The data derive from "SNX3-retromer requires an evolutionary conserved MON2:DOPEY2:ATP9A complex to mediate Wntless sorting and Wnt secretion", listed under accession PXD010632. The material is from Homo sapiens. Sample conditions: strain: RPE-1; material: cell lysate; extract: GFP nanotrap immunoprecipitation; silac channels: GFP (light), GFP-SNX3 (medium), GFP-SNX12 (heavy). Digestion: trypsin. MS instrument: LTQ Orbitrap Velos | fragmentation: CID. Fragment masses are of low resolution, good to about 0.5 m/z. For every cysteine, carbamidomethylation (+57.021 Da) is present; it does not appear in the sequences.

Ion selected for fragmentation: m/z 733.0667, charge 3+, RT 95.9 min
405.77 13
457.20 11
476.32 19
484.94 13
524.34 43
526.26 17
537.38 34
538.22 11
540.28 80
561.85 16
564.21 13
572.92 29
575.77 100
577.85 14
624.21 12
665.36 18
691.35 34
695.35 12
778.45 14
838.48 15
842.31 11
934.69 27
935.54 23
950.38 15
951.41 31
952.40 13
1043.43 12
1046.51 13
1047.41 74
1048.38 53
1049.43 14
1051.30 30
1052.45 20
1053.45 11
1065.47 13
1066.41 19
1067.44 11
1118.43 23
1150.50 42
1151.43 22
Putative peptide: FFR[Label:13C(6)]PHFLQAPGDLTVQEGK[Label:2H(4)] 0.99
Share of listed intensity explained: 63%; Protein match: Palladin (PALLD, Q8WX93); Protein positions: 1132-1150
Interpreted peaks:
457.20: b(3)
524.34: y(10)++
526.26: a(4)
540.28: b(8)++
564.21: y(5)
575.77: b(9)++
624.21: b(10)++ or y(12)++
665.36: y(6)
691.35: b(5)
778.45: y(7)
838.48: b(6)
950.38: y(9)
951.41: b(7)
952.40: b(7) iso1
1047.41: y(10)
1048.38: y(10) iso1
1118.43: y(11)
1150.50: b(9)
1151.43: b(9) iso1